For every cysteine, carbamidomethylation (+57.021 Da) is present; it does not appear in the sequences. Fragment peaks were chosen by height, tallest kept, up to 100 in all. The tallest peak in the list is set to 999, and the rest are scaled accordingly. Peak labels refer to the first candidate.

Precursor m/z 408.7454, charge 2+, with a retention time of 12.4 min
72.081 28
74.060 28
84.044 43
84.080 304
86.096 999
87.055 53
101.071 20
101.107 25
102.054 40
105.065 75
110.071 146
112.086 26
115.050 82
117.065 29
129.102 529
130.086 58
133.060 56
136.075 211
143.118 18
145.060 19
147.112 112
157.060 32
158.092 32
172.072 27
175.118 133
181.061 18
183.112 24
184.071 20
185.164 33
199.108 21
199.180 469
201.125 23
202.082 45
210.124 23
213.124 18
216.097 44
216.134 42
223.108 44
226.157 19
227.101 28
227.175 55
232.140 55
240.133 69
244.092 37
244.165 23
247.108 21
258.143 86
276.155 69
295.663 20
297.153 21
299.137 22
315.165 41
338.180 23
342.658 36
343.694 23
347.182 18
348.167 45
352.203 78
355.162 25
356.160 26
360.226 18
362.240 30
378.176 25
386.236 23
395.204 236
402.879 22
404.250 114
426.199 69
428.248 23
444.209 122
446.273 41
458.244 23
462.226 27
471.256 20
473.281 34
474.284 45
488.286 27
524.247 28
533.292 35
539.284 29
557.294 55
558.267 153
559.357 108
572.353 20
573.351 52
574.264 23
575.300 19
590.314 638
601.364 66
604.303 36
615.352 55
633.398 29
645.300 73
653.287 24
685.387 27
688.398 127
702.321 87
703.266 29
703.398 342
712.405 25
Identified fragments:
| m/z | ion |
|---|---|
| 84.04 | imm(E-H2O) |
| 84.08 | imm(K-NH3) |
| 86.10 | imm(L/I) |
| 101.11 | imm(K) |
| 102.05 | imm(E) |
| 129.10 | y(1)-H2O+ |
| 130.09 | y(1)-NH3+ |
| 147.11 | y(1)+ |
| 199.18 | a(2)+ |
| 227.18 | b(2)+ |
| 258.14 | y(2)-H2O+ |
| 276.16 | y(2)+ |
| 295.66 | y(5)++ |
| 297.15 | int GEK-H2O |
| 315.17 | int GEK |
| 352.20 | y(6)++ |
| 386.24 | y(3)-H2O+ |
| 404.25 | y(3)+ |
| 428.25 | int LGEK |
| 444.21 | int GEKE |
| 533.29 | y(4)+ |
| 590.31 | y(5)+ |
| 685.39 | y(6)-H2O+ |
| 703.40 | y(6)+ |
Putative peptide: LLGEKEK, 0.99
Modifications: none
Bonds covered: 6 of 6
Source protein: Transmembrane protein (TGME49_313080, A0A125YIQ9)
Residues: 199-205
Observed mass: 815.476 Da

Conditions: organism=Toxoplasma gondii ME49. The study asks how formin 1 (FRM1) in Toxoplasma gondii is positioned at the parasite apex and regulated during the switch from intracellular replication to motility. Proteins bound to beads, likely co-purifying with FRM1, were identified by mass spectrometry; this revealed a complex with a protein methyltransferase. The sample: strain: ME49; extract: in-gel tryptic digest. The peptides come from proteins digested with trypsin. Acquired on Orbitrap Eclipse.